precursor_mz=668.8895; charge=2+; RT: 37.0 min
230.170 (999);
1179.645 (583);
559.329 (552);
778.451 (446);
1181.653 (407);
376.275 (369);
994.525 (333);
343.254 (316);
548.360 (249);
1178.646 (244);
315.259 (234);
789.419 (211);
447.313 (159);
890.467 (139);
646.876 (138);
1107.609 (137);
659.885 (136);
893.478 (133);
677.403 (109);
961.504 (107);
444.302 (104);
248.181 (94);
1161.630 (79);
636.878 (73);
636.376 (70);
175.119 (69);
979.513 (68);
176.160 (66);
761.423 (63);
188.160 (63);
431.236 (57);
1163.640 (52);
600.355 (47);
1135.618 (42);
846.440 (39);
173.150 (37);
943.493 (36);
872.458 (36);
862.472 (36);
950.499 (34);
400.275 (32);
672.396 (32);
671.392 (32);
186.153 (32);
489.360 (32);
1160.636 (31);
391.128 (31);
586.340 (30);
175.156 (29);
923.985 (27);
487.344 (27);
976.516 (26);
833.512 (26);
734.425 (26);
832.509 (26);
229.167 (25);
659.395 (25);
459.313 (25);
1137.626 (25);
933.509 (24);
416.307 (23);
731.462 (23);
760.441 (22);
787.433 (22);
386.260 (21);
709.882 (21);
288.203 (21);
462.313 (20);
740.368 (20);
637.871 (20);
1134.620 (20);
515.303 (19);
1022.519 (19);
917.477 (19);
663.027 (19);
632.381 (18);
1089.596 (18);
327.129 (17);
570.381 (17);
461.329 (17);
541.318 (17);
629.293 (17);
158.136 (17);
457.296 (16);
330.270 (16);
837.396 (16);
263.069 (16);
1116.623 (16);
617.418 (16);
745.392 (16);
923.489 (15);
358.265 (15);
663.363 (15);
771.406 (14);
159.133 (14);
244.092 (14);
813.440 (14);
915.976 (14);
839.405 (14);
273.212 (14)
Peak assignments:
376.275: y1
447.313: y2
548.360: y3
677.403: y4
778.451: y5
893.478: y6
994.525: y7
343.254: b1
444.302: b2
559.329: b3
789.419: b5
890.467: b6
961.504: b7
358.265: y1-H2O
659.395: y4-H2O
760.441: y5-H2O
761.423: y5-NH3
976.516: y7-H2O
541.318: b3-H2O
771.406: b5-H2O
872.458: b6-H2O
943.493: b7-H2O
315.259: a1
416.307: a2
862.472: a6
933.509: a7
659.885: precursor-H2O++
230.170: cleaved tag
Best hit: (+229.16)-LTDTETAK(+229.16)
Assignment confidence: 0.99
Calculated mass: 1335.7651 Da; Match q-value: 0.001; From protein: Sodium-dependent dopamine transporter (DAT, Q7K4Y6); Residues: 619-626; Protein's organism: Drosophila melanogaster; Neutral mass: 1335.764 Da; Order not shown by the fragments: none

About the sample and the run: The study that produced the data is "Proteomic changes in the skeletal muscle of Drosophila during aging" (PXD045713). The sample is from Drosophila melanogaster. Sample conditions: run type: fraction series; strain: w1118; material: thorax (skeletal muscle), male; mixed conditions: age 1 week and 8 weeks; fraction: 12. enzyme=trypsin. The peptide ions were fragmented by HCD; the mass spectrometer was Orbitrap Fusion.